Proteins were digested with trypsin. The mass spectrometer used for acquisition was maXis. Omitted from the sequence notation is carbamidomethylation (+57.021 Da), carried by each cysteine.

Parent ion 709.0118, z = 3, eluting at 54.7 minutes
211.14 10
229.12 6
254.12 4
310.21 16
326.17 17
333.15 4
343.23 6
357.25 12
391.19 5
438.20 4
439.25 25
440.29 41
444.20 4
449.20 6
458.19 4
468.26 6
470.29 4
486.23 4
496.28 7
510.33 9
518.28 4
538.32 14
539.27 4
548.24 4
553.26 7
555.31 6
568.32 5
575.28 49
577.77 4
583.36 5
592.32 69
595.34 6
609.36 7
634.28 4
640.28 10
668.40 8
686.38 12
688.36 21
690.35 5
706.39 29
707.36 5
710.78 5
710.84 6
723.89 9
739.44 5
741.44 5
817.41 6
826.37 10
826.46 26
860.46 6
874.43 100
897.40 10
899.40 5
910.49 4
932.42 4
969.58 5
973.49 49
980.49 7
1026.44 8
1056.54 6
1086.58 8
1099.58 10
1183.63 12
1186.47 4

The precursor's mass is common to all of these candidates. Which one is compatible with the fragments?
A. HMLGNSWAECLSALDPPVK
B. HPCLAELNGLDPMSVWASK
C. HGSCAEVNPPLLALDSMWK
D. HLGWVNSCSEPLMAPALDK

HMLGNSWAECLSALDPPVK, choice A. A count of matched b and y ions gives 15 for A, 0 for B, 0 for C and 2 for D.

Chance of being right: 99%
Annotated peaks: 343.23 [y3] | 440.29 [y4] | 555.31 [y5] | 668.40 [y6] | 739.44 [y7] | 826.46 [y8] | 470.29 [y9(2+)] | 1099.58 [y10] | 553.26 [b5] | 640.28 [b6] | 826.37 [b7] | 897.40 [b8] | 449.20 [b8(2+)] | 1026.44 [b9] | 1186.47 [b10] | 326.17 [internal LDP]